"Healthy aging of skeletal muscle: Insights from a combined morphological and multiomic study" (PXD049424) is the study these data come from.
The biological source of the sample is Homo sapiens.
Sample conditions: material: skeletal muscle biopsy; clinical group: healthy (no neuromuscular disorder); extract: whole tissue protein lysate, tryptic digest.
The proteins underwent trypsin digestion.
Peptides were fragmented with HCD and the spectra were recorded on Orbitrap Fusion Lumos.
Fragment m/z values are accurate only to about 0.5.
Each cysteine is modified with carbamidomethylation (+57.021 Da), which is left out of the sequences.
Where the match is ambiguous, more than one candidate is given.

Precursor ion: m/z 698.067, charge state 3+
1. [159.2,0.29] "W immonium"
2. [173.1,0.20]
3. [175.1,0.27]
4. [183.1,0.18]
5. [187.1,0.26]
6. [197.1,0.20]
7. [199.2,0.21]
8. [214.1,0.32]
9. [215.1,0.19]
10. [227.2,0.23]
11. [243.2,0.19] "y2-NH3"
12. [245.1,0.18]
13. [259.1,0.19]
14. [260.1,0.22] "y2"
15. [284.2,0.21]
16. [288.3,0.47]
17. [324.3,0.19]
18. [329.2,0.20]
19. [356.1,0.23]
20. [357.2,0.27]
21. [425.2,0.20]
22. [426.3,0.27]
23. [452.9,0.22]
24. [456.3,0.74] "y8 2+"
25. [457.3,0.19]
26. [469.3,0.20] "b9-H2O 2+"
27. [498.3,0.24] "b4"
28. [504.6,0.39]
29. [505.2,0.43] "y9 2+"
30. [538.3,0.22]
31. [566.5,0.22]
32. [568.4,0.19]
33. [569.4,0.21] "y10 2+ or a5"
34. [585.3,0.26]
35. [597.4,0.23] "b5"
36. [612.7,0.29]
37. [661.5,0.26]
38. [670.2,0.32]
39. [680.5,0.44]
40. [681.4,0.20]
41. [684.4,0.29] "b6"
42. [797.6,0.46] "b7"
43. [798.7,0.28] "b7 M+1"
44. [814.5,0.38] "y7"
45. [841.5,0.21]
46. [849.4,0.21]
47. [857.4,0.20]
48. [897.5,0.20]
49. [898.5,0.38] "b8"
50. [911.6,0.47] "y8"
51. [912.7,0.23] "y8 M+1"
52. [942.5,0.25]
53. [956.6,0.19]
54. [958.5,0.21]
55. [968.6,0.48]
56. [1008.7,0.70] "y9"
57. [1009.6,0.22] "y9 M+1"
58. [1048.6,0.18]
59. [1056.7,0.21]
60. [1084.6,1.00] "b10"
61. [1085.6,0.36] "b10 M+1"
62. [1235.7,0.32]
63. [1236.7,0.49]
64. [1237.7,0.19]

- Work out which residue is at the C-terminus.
  The residue is lysine (K).

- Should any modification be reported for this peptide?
  No modifications to list.

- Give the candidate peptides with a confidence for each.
  LRLDVSITGEPPPVATWLK (firm)